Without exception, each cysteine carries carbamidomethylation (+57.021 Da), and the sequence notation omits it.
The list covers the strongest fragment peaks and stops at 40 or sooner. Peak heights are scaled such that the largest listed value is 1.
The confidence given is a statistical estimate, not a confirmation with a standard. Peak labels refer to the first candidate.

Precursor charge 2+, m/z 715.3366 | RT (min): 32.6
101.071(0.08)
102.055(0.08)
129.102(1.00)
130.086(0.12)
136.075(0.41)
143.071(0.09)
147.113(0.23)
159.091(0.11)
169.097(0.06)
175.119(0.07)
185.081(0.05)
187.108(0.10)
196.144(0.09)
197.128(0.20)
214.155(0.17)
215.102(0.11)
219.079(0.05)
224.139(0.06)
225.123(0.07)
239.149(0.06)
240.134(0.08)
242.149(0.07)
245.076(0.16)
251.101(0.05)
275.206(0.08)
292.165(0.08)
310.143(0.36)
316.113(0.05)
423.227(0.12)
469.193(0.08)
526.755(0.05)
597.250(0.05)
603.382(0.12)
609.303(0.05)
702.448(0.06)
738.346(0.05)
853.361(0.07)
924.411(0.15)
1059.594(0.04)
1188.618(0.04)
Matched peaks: [(129.10, "y1-H2O+"), (136.08, "Imm-Y"), (310.14, "y2+"), (147.11, "y1+"), (924.41, "y7+"), (423.23, "y3+"), (130.09, "y1-NH3+"), (159.09, "Imm-W"), (215.10, "b2+"), (187.11, "a2+"), (102.06, "Imm-E"), (609.30, "y4+"), (738.35, "y5+"), (316.11, "internal ADE"), (526.76, "y8++")]
Hits: {"VDYKADEWLM[+31.9898]K": "highly likely"}
Mods: dioxidation on M10
Calculated monoisotopic mass: 1428.6595 Da
Precursor mass error: -0.6 ppm
Bonds covered: 8 of 10

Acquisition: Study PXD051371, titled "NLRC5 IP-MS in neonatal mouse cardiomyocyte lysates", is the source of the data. Organism(s): Mus musculus. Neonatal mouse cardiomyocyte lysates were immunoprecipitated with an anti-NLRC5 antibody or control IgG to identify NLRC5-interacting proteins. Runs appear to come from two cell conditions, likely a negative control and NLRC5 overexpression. Proteins were proteolysed with trypsin. These are HCD spectra acquired on Q Exactive HF.